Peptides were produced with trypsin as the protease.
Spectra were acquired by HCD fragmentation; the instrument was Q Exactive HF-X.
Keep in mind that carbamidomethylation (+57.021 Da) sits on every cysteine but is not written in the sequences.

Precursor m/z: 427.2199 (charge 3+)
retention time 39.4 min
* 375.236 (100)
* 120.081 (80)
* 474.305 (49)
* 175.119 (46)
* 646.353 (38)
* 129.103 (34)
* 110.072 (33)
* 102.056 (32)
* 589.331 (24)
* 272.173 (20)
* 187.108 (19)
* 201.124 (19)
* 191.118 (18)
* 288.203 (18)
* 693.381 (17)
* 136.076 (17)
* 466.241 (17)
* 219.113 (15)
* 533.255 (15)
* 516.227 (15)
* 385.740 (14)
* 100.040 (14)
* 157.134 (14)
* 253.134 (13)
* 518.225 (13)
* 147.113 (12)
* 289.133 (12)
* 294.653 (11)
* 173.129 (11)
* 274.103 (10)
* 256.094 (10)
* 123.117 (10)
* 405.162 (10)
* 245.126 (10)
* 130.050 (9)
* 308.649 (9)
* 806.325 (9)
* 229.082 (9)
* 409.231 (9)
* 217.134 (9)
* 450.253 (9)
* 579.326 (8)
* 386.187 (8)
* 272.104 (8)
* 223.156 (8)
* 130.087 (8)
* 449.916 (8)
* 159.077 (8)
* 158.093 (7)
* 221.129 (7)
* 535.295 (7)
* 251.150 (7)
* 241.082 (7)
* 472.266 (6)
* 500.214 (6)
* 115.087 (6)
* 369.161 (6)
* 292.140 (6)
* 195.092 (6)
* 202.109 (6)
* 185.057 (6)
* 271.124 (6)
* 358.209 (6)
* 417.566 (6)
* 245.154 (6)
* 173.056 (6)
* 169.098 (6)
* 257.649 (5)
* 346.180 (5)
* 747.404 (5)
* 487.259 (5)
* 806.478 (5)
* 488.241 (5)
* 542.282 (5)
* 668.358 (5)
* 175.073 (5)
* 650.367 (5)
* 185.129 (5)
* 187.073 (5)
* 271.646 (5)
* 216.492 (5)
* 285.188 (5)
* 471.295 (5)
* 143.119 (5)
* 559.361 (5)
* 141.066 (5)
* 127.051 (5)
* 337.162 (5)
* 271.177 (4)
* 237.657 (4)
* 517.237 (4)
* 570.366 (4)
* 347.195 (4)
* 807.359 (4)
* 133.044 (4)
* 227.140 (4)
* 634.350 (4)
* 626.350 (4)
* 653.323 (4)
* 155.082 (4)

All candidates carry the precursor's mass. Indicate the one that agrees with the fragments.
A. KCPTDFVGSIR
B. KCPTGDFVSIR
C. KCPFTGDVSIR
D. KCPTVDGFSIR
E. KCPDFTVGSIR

Choice C (KCPFTGDVSIR). Per candidate, the matched b and y ions number 5 for A, 7 for B, 11 for C, 6 for D and 5 for E.

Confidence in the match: 99%
Marked peaks:
120.081: immonium F
133.044: immonium C(cam)
158.093: y1-NH3
175.119: y1
237.657: y4++
256.094: int TGD-H2O
271.124: b2-H2O
271.177: y2-NH3
272.104: b2-NH3
274.103: int TGD
288.203: y2
289.133: b2
308.649: b5-H2O++
337.162: b6-H2O++
346.180: int PFT
358.209: y3-NH3
369.161: b3-NH3
375.236: y3
386.187: b3
405.162: int CPF
474.305: y4
487.259: y9-H2O++
516.227: b4-NH3
518.225: int PFTGD
533.255: b4
589.331: y5
646.353: y6
747.404: y7